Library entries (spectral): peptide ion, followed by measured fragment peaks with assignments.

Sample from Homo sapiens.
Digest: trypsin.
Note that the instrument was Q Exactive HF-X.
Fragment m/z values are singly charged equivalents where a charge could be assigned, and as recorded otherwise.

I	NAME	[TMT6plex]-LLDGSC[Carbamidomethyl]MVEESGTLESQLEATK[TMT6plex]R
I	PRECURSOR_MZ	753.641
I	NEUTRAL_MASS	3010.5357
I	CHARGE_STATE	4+
(875.453,100.0) b6|(230.171,73.4) whole tag|(1006.494,60.8) b7|(1648.913,59.0) y13|(1161.683,57.0) y8|(1561.882,55.8) y12
(1290.727,55.6) y9|(104.053,54.9) Imm-M|(784.444,42.5)|(1906.999,41.8) y15|(697.410,40.5) b5-H2O|(571.367,39.9) b3
(715.422,39.4) b5|(133.043,37.6) Imm-C(cam)|(120.081,34.4)|(1777.957,32.8) y14|(1403.811,32.3) y10|(175.120,32.2) y1
(110.072,28.8)|(847.458,28.7) a6|(628.389,26.9) b4|(376.277,25.2)|(704.464,23.9) y4|(1888.989,22.4) y15-H2O
(343.256,21.4) b1|(1504.861,21.0) y11|(102.055,20.6) Imm-E|(2259.347,20.3)|(766.432,19.9)|(136.076,19.0)
(456.340,18.6) b2|(687.429,18.4) a5|(857.442,18.2) b6-H2O|(229.119,17.1) int LD|(978.499,15.3) a7|(1759.947,15.2) y14-H2O
(2241.330,15.1)|(259.094,14.4) int EE|(946.592,13.5) y6|(201.124,13.2) int LD-CO|(1105.562,13.0) b8|(1630.905,12.8) y13-H2O
(248.182,12.6)|(241.083,12.6) int EE-H2O|(833.508,11.9) y5|(1074.654,11.1) y7|(204.103,10.8)|(595.098,10.7)
(203.122,10.0)|(2006.074,9.8) y16|(915.484,8.6)|(679.399,8.5)|(101.071,8.2) Imm-Q|(231.098,8.0) int EE-CO
(315.260,7.6) a1|(243.135,7.6) int LE|(228.099,7.5) int SGT-H2O|(187.145,7.4)|(246.109,7.3) int SGT|(523.347,7.3)
(1870.978,7.1)|(452.047,7.1)|(159.092,7.0)|(357.141,6.8)
Est. probability: 99%

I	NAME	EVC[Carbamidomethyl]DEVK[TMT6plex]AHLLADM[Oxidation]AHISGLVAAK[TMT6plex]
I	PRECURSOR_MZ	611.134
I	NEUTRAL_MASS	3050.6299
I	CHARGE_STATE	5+
(376.277,100.0) y1|(447.314,84.7) y2|(110.072,74.3) Imm-H|(518.352,64.5) y3|(1221.768,62.6)|(230.171,33.2) whole tag
(2038.018,32.1)|(1928.954,19.4)|(201.124,19.0) a2|(2020.006,17.9)|(2065.010,17.4) b16|(1297.644,16.8) b9
(1709.882,16.5) b13|(1410.729,15.9) b10|(1863.952,15.2) b15-CH4SO|(2323.149,14.6)|(2305.140,13.9) b19-NH3|(115.087,10.8) int AA-CO
(1857.916,10.7)|(1814.119,10.3)|(1269.651,10.0) a9|(1792.917,9.9) b14-CH4SO|(1974.019,9.6)|(1692.870,9.4)
(1064.642,9.3)|(2002.011,8.5)|(1523.816,8.5) b11|(2151.105,8.2)|(1160.584,7.9) b8|(2248.118,7.7) b18-NH3
(183.113,7.5)|(1279.635,7.2) b9-H2O|(2259.154,6.9)|(133.043,6.9) Imm-C(cam)|(1846.946,6.7)|(143.082,6.4) int AA
(1809.907,6.1)|(2241.142,6.1)|(1251.639,5.9)|(1910.942,5.8)|(181.109,5.7)|(1594.851,5.6) b12
(1839.902,5.1) b14-NH3|(1392.720,5.1) b10-H2O|(214.102,5.1)|(251.151,5.1) int HL|(1481.763,4.8)|(1222.249,4.7)
(2265.128,4.6) b18|(2179.098,4.6)|(1142.579,4.3) b8-H2O|(405.109,4.2) int C[Carbamidomethyl]DE|(120.081,4.1)|(1775.907,4.1)
(1071.538,4.1) b7-H2O|(1955.010,4.1)|(1089.549,3.9) b7|(224.161,3.8) y2^2+|(861.437,3.8)|(248.182,3.7)
(102.055,3.7) a1|(229.119,3.7) b2|(571.367,3.7)|(1041.537,3.6)
Est. probability: 98%